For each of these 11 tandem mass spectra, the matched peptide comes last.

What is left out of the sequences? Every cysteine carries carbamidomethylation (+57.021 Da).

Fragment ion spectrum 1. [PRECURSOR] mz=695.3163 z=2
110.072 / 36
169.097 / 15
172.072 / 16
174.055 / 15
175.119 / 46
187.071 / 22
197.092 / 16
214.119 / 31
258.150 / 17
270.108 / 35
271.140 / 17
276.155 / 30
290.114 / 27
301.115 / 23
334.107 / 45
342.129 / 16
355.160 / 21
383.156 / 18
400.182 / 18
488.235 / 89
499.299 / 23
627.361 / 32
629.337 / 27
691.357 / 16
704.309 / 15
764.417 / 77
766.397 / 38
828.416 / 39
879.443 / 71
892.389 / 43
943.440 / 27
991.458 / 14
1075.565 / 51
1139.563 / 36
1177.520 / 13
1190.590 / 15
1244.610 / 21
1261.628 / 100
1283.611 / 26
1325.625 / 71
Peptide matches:
1. ADM(ox)IDHQQLM(ox)R - 0.99
Chemical formula: C55H92N18O20S2; Explained intensity: 39%
Fragment matches: 764.417 -> y6-CH4SO, 879.443 -> y7-CH4SO, 175.119 -> y1, 334.107 -> b3, 828.416 -> y6, 1139.563 -> y9-CH4SO, 110.072 -> imm H, 270.108 -> b3-CH4SO, 627.361 -> y5-CH4SO, 943.440 -> y7, 499.299 -> y4-CH4SO, 187.071 -> b2, 691.357 -> y5

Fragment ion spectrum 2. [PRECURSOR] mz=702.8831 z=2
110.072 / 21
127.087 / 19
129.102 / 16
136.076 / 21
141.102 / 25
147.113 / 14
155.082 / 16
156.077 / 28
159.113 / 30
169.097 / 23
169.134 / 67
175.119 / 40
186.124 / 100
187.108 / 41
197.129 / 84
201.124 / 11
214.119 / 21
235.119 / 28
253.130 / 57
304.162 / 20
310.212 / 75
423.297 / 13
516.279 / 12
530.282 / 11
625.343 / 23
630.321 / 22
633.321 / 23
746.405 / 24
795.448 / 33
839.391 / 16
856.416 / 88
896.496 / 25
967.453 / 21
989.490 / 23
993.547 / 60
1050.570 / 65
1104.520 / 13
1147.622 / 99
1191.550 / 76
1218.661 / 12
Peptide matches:
1. SVAPGPTGLAEHLR - 0.99
Chemical formula: C61H101N19O19; Explained intensity: 33%
Fragment matches: 1147.622 -> y11, 1050.570 -> y10, 993.547 -> y9, 187.108 -> b2, 175.119 -> y1, 795.448 -> y7, 159.113 -> a2, 896.496 -> y8, 625.343 -> y5, 169.097 -> b2-H2O, 110.072 -> imm H, 1218.661 -> y12

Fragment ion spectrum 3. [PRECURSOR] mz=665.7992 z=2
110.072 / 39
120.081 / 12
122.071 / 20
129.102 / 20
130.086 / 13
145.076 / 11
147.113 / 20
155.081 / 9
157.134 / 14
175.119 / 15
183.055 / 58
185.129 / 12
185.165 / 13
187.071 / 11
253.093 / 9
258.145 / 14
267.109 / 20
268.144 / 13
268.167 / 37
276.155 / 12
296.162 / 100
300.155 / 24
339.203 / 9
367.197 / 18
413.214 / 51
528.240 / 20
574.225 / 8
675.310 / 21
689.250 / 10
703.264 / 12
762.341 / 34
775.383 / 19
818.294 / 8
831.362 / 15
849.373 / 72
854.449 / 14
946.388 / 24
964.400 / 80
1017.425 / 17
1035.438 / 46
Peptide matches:
1. (pyro)-QALADSSFDHEK - 0.99
Chemical formula: C57H83N15O22; Explained intensity: 79%; Protein's organism: Spodoptera frugiperda
Fragment matches: 296.162 -> b3, 964.400 -> y8, 849.373 -> y7, 413.214 -> y3, 1035.438 -> y9, 110.072 -> imm H, 268.167 -> a3, 762.341 -> y6, 300.155 -> int. LAD, 946.388 -> y8-H2O, 675.310 -> y5, 129.102 -> y1-H2O, 147.113 -> y1, 267.109 -> int. HE, 528.240 -> y4, 367.197 -> b4, 1017.425 -> y9-H2O, 831.362 -> y7-H2O, 258.145 -> y2-H2O, 157.134 -> int. AL-CO, 130.086 -> y1-NH3, 120.081 -> imm F, 276.155 -> y2, 185.129 -> int. AL, 187.071 -> int. AD, 155.081 -> a2, 339.203 -> a4, 253.093 -> int. DH

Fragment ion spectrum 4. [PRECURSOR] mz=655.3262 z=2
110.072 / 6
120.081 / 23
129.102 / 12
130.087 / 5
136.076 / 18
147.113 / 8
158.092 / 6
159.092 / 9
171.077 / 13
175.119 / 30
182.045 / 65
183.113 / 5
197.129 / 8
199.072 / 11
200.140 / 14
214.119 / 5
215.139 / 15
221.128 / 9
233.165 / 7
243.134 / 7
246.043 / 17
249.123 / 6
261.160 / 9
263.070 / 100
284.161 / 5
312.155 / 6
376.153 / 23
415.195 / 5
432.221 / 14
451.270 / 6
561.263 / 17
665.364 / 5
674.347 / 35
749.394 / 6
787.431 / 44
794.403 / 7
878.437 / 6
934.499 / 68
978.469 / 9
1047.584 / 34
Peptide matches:
1. DM(ox)IFLLEQER - 0.99
Chemical formula: C57H92N14O19S; Explained intensity: 67%
Fragment matches: 263.070 -> b2, 934.499 -> y7, 787.431 -> y6, 674.347 -> y5, 1047.584 -> y8, 175.119 -> y1, 376.153 -> b3, 120.081 -> imm F, 561.263 -> y4, 215.139 -> int. LE-CO, 432.221 -> y3, 199.072 -> b2-CH4SO, 261.160 -> int. IF, 233.165 -> int. IF-CO, 243.134 -> int. LE, 749.394 -> b6, 158.092 -> y1-NH3, 878.437 -> b7, 312.155 -> b3-CH4SO, 415.195 -> y3-NH3

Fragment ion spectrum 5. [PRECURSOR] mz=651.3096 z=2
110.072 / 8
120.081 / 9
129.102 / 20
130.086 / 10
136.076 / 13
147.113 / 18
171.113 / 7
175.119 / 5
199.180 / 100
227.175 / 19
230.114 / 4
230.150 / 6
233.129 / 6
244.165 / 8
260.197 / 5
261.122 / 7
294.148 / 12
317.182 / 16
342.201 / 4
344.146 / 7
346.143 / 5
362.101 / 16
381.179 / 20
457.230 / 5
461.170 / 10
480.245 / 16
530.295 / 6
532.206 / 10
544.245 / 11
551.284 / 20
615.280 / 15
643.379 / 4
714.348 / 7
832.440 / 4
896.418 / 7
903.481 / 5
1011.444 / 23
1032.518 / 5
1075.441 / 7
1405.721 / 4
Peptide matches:
1. LIDDMVAYSM(ox)K - 0.99
Chemical formula: C56H92N12O19S2; Explained intensity: 81%
Fragment matches: 199.180 -> a2, 1011.444 -> y9-CH4SO, 129.102 -> y1-H2O, 551.284 -> y5-CH4SO, 381.179 -> y3, 227.175 -> b2, 147.113 -> y1, 362.101 -> int. DDM, 317.182 -> y3-CH4SO, 480.245 -> y4-CH4SO, 615.280 -> y5, 136.076 -> imm Y, 294.148 -> y2, 544.245 -> y4, 130.086 -> y1-NH3, 461.170 -> int. DDMV, 714.348 -> y6, 344.146 -> int. IDD, 1075.441 -> y9, 171.113 -> int. VA, 896.418 -> y8-CH4SO, 230.150 -> y2-CH4SO, 346.143 -> int. DMV, 457.230 -> b4, 342.201 -> b3

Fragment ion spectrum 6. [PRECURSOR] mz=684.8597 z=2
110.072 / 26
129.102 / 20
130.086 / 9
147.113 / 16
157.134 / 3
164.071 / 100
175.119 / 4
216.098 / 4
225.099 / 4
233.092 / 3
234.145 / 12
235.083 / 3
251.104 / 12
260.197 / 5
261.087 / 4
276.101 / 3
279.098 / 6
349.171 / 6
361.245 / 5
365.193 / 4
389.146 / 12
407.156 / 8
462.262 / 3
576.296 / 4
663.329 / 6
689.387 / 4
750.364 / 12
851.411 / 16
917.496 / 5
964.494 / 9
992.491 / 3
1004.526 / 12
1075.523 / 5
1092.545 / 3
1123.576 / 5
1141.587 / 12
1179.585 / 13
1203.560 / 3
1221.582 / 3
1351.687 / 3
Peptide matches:
1. INHSDLAQETLK - 0.99
Chemical formula: C58H97N17O21; Explained intensity: 32%; Protein's organism: Spodoptera frugiperda
Fragment matches: 110.072 -> imm H, 129.102 -> y1-H2O, 147.113 -> y1, 1141.587 -> y10, 1004.526 -> y9, 130.086 -> y1-NH3, 361.245 -> y3, 260.197 -> y2, 1123.576 -> y10-H2O, 917.496 -> y8, 365.193 -> b3, 689.387 -> y6

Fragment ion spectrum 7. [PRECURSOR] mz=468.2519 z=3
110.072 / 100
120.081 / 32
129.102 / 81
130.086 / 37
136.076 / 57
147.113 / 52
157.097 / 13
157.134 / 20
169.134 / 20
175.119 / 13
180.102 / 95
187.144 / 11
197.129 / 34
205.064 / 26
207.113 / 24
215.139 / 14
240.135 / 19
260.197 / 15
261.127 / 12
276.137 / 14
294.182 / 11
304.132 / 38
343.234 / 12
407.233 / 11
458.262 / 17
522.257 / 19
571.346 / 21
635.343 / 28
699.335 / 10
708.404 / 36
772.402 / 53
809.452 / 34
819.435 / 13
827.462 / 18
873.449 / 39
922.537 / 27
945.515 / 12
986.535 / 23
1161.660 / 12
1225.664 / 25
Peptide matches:
1. IM(ox)GVLTHLDM(ox)IK - 0.99
Chemical formula: C61H107N15O18S2; Explained intensity: 62%
Fragment matches: 110.072 -> imm H, 129.102 -> y1-H2O, 772.402 -> y6, 147.113 -> y1, 873.449 -> y7, 304.132 -> int. M(ox)GV, 130.086 -> y1-NH3, 708.404 -> y6-CH4SO, 197.129 -> b2-CH4SO, 809.452 -> y7-CH4SO, 635.343 -> y5, 922.537 -> y8-CH4SO, 1225.664 -> y11-CH4SO, 986.535 -> y8, 571.346 -> y5-CH4SO, 522.257 -> y4, 458.262 -> y4-CH4SO, 260.197 -> y2, 261.127 -> b2, 343.234 -> y3-CH4SO, 407.233 -> y3

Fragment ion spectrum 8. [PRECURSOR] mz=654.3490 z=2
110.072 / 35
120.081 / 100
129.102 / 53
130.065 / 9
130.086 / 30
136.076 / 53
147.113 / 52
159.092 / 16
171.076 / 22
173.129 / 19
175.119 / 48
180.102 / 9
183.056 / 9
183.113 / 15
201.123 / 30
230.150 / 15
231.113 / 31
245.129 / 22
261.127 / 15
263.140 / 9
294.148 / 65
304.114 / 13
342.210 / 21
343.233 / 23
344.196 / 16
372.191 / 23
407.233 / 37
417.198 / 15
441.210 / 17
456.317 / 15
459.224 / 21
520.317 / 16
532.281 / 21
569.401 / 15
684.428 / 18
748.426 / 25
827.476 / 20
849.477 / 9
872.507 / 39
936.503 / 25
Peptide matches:
1. (pyro)-QFISTDLLLM(ox)K - 0.99
Chemical formula: C60H98N12O18S; Explained intensity: 72%
Fragment matches: 120.081 -> imm F, 294.148 -> y2, 129.102 -> y1-H2O, 147.113 -> y1, 872.507 -> y8-CH4SO, 407.233 -> y3, 231.113 -> a2, 130.086 -> y1-NH3, 201.123 -> int. IS, 936.503 -> y8, 748.426 -> y6, 372.191 -> b3, 343.233 -> y3-CH4SO, 459.224 -> b4, 173.129 -> int. IS-CO, 684.428 -> y6-CH4SO, 441.210 -> b4-H2O, 520.317 -> y4, 344.196 -> a3, 569.401 -> y5-CH4SO, 261.127 -> int. LM(ox), 183.113 -> int. IS-H2O, 230.150 -> y2-CH4SO, 456.317 -> y4-CH4SO, 417.198 -> int. ISTD, 304.114 -> int. STD, 849.477 -> y7

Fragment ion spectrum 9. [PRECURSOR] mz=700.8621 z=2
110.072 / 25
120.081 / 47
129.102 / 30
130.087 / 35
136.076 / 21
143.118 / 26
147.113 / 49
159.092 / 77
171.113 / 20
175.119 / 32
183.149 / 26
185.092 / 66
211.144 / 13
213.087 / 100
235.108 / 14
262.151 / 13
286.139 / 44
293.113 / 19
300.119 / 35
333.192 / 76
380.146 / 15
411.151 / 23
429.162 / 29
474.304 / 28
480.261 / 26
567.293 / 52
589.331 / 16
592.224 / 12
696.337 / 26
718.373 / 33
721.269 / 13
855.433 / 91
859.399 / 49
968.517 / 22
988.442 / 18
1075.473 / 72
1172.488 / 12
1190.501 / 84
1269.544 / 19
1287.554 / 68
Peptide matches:
1. GLDFLHEDLSVR - 0.99
Chemical formula: C62H97N17O20; Explained intensity: 26%; Protein's organism: Spodoptera frugiperda
Fragment matches: 855.433 -> y7, 120.081 -> imm F, 286.139 -> b3, 718.373 -> y6, 175.119 -> y1, 474.304 -> y4, 143.118 -> a2, 110.072 -> imm H, 968.517 -> y8, 171.113 -> b2, 589.331 -> y5

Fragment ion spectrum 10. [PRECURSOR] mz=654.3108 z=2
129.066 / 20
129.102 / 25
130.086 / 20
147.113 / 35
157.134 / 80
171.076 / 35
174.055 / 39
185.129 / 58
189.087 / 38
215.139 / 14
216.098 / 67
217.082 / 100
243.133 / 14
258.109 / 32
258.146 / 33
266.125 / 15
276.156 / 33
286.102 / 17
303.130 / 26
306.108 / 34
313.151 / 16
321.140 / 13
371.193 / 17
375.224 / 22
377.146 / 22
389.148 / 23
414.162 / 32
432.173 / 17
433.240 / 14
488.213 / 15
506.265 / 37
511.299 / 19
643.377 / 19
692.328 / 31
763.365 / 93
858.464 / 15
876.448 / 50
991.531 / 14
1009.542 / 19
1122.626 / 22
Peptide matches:
1. TDSQIAADMVEK - 0.99
Chemical formula: C53H90N14O22S; Explained intensity: 69%
Fragment matches: 217.082 -> b2, 763.365 -> y7, 157.134 -> int. IA-CO, 216.098 -> int. SQ, 185.129 -> int. IA, 876.448 -> y8, 189.087 -> a2, 506.265 -> y4, 147.113 -> y1, 258.146 -> y2-H2O, 276.156 -> y2, 258.109 -> int. AAD, 414.162 -> b4-H2O, 692.328 -> y6, 129.102 -> y1-H2O, 389.148 -> int. AADM, 375.224 -> y3, 130.086 -> y1-NH3, 371.193 -> int. IAAD, 286.102 -> b3-H2O, 432.173 -> b4

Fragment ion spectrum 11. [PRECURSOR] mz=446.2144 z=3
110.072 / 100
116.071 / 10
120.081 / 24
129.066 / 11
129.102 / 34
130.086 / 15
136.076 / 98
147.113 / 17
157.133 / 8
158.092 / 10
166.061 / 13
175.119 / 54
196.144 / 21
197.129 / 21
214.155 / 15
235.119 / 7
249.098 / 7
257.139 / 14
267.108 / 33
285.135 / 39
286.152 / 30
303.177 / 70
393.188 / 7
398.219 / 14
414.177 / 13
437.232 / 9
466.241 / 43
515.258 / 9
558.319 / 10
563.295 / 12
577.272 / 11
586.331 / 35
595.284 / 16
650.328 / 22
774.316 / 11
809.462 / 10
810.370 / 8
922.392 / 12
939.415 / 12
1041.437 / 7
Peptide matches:
1. IFHETNEYQR - 0.99
Chemical formula: C59H85N17O19; Explained intensity: 66%
Fragment matches: 110.072 -> imm H, 136.076 -> imm Y, 303.177 -> y2, 175.119 -> y1, 466.241 -> y3, 285.135 -> int. FH, 267.108 -> int. HE, 286.152 -> y2-NH3, 120.081 -> imm F, 595.284 -> y4, 398.219 -> b3, 257.139 -> int. FH-CO, 414.177 -> int. FHE, 939.415 -> y7, 922.392 -> y7-NH3, 577.272 -> y4-H2O, 158.092 -> y1-NH3, 810.370 -> y6, 249.098 -> int. HE-H2O

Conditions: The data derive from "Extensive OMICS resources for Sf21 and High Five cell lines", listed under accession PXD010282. Species listed for the study: Spodoptera frugiperda and Trichoplusia ni. Protease used: trypsin. Fragment m/z values are singly charged equivalents where a charge could be assigned, and as recorded otherwise.